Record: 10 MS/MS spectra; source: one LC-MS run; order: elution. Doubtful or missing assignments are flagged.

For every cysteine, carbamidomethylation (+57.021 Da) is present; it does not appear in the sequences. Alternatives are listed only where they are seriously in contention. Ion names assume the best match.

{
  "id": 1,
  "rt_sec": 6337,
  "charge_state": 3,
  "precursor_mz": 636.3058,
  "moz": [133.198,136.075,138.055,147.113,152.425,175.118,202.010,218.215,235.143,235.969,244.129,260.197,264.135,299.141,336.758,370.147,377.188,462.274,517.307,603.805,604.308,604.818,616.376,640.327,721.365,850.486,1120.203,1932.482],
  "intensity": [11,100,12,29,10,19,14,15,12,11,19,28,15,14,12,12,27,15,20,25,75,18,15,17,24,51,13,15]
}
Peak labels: {"Imm-Y": 136.075, "y_1": 175.118, "y_4": 517.307, "y_11^2+": 604.308, "y_5": 616.376, "y_13^2+": 721.365, "y_7": 850.486}
Peptide call: SSQYYAGADNPHVQTLR (prob. 90%)

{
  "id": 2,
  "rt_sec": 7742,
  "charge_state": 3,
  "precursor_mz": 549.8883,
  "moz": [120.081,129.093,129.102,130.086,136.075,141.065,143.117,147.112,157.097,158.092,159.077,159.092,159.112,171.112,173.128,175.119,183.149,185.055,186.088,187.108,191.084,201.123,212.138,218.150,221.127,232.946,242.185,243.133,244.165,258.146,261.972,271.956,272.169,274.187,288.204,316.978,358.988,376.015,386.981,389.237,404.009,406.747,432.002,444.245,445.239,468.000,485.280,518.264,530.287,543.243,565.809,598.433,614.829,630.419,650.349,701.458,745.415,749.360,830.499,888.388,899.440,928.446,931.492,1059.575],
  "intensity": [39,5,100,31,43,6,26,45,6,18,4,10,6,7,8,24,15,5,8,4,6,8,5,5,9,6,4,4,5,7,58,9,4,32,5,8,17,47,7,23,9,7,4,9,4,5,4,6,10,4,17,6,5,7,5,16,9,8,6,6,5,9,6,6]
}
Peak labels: no ion series assigned
Peptide call: unassigned

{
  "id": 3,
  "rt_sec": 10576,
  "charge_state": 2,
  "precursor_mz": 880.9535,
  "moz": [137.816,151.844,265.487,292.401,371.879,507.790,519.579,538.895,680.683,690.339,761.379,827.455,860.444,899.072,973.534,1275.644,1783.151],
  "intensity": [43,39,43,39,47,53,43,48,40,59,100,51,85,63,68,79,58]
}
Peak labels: no ion series assigned
Peptide call: no reliable match

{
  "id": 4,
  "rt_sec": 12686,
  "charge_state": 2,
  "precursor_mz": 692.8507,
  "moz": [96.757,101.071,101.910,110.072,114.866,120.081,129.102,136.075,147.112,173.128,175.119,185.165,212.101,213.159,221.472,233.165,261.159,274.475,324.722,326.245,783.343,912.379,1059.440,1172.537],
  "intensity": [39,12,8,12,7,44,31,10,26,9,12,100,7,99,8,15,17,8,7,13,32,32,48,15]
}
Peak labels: no ion series assigned
Peptide call: unidentified

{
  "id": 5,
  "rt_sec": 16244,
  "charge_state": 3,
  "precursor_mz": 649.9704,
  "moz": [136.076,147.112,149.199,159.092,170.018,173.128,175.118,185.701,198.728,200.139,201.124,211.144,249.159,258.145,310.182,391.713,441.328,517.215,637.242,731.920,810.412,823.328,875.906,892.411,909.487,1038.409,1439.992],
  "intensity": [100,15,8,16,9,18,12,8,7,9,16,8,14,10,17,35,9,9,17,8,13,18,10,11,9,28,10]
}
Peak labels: no ion series assigned
Peptide call: unassigned

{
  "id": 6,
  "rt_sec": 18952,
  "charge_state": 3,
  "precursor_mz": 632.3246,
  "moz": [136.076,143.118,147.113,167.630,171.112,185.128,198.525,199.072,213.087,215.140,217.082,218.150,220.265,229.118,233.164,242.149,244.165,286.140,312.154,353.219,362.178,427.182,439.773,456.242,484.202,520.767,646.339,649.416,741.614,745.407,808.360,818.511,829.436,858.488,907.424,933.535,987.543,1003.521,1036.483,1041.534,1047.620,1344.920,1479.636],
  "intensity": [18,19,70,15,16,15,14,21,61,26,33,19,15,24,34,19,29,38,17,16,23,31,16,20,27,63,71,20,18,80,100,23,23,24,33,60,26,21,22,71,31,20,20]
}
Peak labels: no ion series assigned
Peptide call: unassigned

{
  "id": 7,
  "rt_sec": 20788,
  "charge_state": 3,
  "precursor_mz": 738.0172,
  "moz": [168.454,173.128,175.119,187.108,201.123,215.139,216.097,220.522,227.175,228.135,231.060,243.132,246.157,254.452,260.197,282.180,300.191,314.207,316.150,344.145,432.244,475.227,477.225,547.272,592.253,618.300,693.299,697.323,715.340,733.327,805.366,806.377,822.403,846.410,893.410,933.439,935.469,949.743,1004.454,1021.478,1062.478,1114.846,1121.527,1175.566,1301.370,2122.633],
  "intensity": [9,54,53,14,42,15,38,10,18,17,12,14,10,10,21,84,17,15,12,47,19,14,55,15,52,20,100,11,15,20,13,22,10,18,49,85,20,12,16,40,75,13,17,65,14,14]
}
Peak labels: no ion series assigned
Peptide call: none found
Seems to contain ions of: VSILESLDQWER (2+, m/z 737.88): y_1 175.119, b_2 187.108, b_3 300.191, y_4 618.300, y_5 733.327, y_6 846.410, y_7 933.439, y_8 1062.478, y_9 1175.566

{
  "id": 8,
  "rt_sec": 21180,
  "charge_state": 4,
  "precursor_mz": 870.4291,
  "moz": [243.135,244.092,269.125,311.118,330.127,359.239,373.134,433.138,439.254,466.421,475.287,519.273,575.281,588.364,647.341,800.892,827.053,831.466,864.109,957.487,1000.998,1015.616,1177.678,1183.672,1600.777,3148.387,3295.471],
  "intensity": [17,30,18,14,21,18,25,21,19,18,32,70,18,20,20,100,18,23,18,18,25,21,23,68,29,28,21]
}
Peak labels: no ion series assigned
Peptide call: no reliable match

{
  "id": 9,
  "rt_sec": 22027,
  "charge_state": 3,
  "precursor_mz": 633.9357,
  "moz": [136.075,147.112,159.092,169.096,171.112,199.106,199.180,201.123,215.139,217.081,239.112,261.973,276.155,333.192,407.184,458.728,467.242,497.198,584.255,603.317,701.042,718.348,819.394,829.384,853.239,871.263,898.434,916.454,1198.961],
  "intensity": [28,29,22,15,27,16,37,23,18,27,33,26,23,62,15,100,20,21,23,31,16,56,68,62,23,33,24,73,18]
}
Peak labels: no ion series assigned
Peptide call: no peptide assigned

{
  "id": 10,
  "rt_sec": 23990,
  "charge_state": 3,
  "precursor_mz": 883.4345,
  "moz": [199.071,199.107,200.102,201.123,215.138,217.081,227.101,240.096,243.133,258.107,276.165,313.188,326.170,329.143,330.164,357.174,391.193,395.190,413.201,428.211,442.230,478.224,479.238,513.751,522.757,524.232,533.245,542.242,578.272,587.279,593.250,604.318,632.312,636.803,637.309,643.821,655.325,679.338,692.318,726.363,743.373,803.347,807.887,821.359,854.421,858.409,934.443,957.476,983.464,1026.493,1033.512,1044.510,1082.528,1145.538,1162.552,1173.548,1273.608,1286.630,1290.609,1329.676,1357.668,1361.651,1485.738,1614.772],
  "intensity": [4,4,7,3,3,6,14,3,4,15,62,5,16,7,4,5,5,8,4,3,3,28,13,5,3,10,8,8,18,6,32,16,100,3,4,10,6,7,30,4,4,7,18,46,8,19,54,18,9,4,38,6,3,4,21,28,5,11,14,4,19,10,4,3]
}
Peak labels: {"internal-SE-H2O": 199.071, "internal-PE-CO": 199.107, "internal-AQ": 200.102, "internal-EL-CO": 215.138, "internal-SE": 217.081, "internal-PE": 227.101, "internal-QE-H2O": 240.096, "internal-EL": 243.133, "internal-QE": 258.107, "y_2": 276.165, "internal-LAQ": 313.188, "internal-VPE": 326.170, "internal-AQE": 329.143, "internal-SEL": 330.164, "internal-QEV": 357.174, "y_3": 391.193, "internal-PEVS": 413.201, "internal-AQEV": 428.211, "internal-ELAQ": 442.230, "y_4": 478.224, "b_8^2+": 479.238, "b_9-H2O^2+": 513.751, "b_9^2+": 522.757, "b_4": 533.245, "internal-PEVSE": 542.242, "b_10-H2O^2+": 578.272, "b_10^2+": 587.279, "y_5": 593.250, "a_5": 604.318, "b_5": 632.312, "y_11-H2O^2+": 636.803, "y_11-H2O^2+ isotope": 637.309, "b_11^2+": 643.821, "internal-PEVSEL": 655.325, "b_12^2+": 679.338, "y_6": 692.318, "b_13^2+": 743.373, "y_7-H2O": 803.347, "b_14^2+": 807.887, "y_7": 821.359, "b_7": 858.409, "y_8": 934.443, "b_8": 957.476, "b_9-H2O": 1026.493, "y_9": 1033.512, "b_9": 1044.510, "y_10": 1162.552, "b_10": 1173.548, "b_11": 1286.630, "y_11": 1290.609, "a_12": 1329.676, "b_12": 1357.668, "y_12": 1361.651, "b_13": 1485.738, "b_14": 1614.772}
Peptide call: RDNFVPEVSELAQEVIEVDSDTR with an M+1 precursor (prob. 90%)

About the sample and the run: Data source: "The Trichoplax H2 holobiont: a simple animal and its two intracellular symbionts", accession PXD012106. The sample under study is from Trichoplax sp. H2. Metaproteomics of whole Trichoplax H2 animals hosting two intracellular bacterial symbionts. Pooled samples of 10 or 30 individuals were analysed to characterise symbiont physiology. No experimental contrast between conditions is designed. Experimental condition: material: whole animals. Protease used: trypsin. Spectra from Q Exactive, fragmentation method HCD.